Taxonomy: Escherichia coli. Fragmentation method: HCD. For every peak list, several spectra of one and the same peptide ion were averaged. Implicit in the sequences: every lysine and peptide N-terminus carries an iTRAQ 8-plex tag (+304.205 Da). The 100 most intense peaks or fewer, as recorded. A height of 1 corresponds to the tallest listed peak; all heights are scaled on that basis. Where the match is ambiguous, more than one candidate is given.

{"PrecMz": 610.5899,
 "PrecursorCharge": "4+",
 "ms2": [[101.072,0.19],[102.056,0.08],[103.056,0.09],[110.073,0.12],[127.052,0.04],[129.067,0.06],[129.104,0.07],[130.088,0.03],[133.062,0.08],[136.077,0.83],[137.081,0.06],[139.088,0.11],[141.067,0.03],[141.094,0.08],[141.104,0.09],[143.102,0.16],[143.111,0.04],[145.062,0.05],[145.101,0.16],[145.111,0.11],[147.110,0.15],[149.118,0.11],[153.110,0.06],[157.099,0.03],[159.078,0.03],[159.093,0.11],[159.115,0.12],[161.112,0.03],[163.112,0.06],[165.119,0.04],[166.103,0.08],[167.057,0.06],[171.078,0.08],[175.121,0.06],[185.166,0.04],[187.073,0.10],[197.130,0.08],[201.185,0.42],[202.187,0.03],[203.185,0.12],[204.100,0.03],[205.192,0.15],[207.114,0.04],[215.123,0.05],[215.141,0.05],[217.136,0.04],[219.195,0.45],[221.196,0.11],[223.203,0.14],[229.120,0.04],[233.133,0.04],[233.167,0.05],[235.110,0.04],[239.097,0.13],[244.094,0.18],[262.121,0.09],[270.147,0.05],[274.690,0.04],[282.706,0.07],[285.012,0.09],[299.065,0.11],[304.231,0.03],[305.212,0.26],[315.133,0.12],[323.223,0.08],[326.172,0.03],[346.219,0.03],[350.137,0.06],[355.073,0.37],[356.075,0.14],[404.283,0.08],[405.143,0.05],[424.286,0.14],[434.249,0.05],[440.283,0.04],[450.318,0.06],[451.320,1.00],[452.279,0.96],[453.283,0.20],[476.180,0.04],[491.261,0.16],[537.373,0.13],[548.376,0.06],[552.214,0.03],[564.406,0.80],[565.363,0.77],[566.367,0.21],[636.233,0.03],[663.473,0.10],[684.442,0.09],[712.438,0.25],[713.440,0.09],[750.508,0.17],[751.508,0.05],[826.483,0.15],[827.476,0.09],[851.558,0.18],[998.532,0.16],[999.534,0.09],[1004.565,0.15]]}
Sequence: FLFNN[Deamidated]GYADQITSVLK
ID confidence: very likely, 95%
Lower-ranked matches: none
Molecular formula: C99[13C]14H175N25[15N]2O32
From protein: Bifunctional aldehyde-alcohol dehydrogenase AdhE (adhE, P0A9Q7)
Residues: 489-504
Ion assignments:
101.072: immonium Q
136.077: immonium Y
137.081: immonium Y 13C
159.078: AD-CO internal
187.073: AD internal
197.130: IT-H2O internal
207.114: YA-CO internal
215.141: IT internal
235.110: YA internal
244.094: DQ internal
262.121: FN internal
282.706: y2 2+
305.212: whole tag
315.133: ADQ internal
350.137: YAD internal
424.286: a1
451.320: y1
537.373: a2
564.406: y2
565.363: b2
566.367: b2 13C
663.473: y3
684.442: a3
712.438: b3
713.440: b3 13C
750.508: y4
751.508: y4 13C
826.483: b4
827.476: b4 13C
851.558: y5
998.532: b6
999.534: b6 13C